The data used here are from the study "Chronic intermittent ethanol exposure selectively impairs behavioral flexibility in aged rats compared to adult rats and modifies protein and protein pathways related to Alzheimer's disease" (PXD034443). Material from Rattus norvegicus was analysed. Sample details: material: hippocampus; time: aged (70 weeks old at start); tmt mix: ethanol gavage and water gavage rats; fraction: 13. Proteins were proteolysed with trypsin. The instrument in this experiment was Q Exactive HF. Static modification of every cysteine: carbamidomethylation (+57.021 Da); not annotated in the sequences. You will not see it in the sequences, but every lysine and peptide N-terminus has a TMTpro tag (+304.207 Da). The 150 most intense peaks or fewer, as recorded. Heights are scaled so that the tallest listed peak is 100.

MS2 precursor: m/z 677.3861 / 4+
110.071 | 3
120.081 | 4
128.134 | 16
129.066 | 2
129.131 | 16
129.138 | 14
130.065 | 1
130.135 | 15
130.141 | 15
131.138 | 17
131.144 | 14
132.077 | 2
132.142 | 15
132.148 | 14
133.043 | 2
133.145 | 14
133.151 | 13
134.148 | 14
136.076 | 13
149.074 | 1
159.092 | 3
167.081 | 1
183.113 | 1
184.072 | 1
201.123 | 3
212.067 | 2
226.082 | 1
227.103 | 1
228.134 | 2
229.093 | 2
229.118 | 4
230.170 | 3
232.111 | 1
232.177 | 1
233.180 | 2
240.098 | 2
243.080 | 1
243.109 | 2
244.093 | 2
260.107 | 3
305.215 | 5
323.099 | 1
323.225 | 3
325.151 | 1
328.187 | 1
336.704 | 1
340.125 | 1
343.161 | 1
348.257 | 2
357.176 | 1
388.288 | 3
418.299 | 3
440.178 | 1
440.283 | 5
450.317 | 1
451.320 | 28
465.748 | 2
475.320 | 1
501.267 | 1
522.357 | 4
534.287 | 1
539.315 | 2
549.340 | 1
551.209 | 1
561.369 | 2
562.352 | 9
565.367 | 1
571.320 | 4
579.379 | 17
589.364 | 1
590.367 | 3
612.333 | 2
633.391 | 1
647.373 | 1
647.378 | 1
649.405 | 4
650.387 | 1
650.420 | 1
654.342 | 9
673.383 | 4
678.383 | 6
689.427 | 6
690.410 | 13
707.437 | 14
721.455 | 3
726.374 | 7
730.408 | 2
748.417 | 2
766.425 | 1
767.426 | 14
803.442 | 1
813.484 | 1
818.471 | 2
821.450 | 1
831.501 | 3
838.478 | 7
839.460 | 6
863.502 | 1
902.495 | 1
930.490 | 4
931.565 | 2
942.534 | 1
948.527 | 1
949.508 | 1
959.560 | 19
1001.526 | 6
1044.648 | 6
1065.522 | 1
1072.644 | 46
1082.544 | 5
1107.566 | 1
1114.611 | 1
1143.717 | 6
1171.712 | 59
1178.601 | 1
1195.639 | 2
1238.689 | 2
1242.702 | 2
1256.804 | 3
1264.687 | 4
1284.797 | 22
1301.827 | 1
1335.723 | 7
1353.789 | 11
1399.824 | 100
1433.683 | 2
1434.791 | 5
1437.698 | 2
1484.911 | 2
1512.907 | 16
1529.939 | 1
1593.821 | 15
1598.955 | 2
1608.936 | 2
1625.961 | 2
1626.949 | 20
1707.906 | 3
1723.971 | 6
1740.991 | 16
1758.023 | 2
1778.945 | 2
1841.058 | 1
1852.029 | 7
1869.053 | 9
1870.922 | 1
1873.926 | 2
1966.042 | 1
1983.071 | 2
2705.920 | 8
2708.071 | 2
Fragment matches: y_1+ +K (451.320), y_2+ +Q (579.379), y_3+ +Q (707.437), y_4+ +M (838.478), b_3+ +RGE (647.378), b_5+ +LA (831.501), b_6+ +Q (959.560), b_7+ +L (1072.644), b_8+ +V (1171.712), b_9+ +I (1284.797), b_10+ +D (1399.824), b_11+ +L (1512.907), b_12+ +N (1626.949), b_13+ +N (1740.991), b_14+ +Q (1869.053), y_2-H2O+ (561.369), y_2-NH3+ (562.352), y_3-H2O+ (689.427), y_3-NH3+ (690.410), y_4-NH3+ (821.450), y_5-NH3+ (949.508), y_17-H2O++ (1114.611), b_5-H2O+ (813.484), b_6-NH3+ (942.534), b_12-H2O+ (1608.936), b_13-NH3+ (1723.971), b_14-NH3+ (1852.029), b_15-NH3+ (1983.071), a_6+ (931.565), a_7+ (1044.648), a_8+ (1143.717), a_9+ (1256.804), a_11+ (1484.911), a_12+ (1598.955), a_14+ (1841.058), int ID-CO (201.123), int LN (228.134), int NN (229.093), int ID (229.118), int QM-CO (232.111), int NQ (243.109), int QM (260.107), int VID (328.187), int DLN (343.161), tag ion (305.215), reporter (128.134), reporter (129.131), reporter (129.138), reporter (130.135), reporter (130.141), reporter (131.138), reporter (131.144), reporter (132.142), reporter (132.148), reporter (133.145), reporter (133.151), reporter (134.148)
Peptide matches:
1. RGELAQLVIDLNNQMQQK | almost certain
PTMs: only the fixed ones; Molecular formula: C104[13C]14H202N30[15N]4O35S; Calculated mass: 2705.5144 Da; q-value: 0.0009; Order taken from the database: R1-E3, L4-A5
Probably co-isolated: GSYNLQDLLAQAK [z=3] - y_2+ (522.357), b_3+ (612.333), y_3+ (650.420), y_4+ (721.455), b_4+ (726.374), b_5+ (839.460), b_7+ (1082.544)